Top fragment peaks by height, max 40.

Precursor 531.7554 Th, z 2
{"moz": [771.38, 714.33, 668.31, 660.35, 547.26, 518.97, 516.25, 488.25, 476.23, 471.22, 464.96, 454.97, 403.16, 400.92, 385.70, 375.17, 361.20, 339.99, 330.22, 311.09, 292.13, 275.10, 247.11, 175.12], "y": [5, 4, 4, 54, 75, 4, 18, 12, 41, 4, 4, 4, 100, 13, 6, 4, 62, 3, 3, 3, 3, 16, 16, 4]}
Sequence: [Gln->pyro-Glu]-QYQLADWR (high)
Mods: cyclisation to pyroglutamate on the N-terminus
Molecular formula: C49H67N13O14
Calculated monoisotopic mass: 1061.4930 Da
Intensity explained: 90%
Bonds covered: 6 of 7
Organism: Homo sapiens
Precursor neutral mass: 1061.496 Da
Stretches of unproven order: Q1-Y2
Assigned peaks: {"y1+ +R": 175.12, "y2+ +W": 361.20, "y3+ +D": 476.23, "y4+ +A": 547.26, "y5+ +L": 660.35, "b2+ +[Gln->pyro-Glu]-QY": 275.10, "b3+ +Q": 403.16, "b4+ +L": 516.25, "y6-NH3+": 771.38, "y6-H2O++": 385.70, "a2+": 247.11, "a3+": 375.17, "a4+": 488.25, "internal YQ": 292.13}

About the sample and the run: Organism(s): Homo sapiens. Enzyme used for proteolysis: trypsin. Tandem mass spectra were obtained by HCD.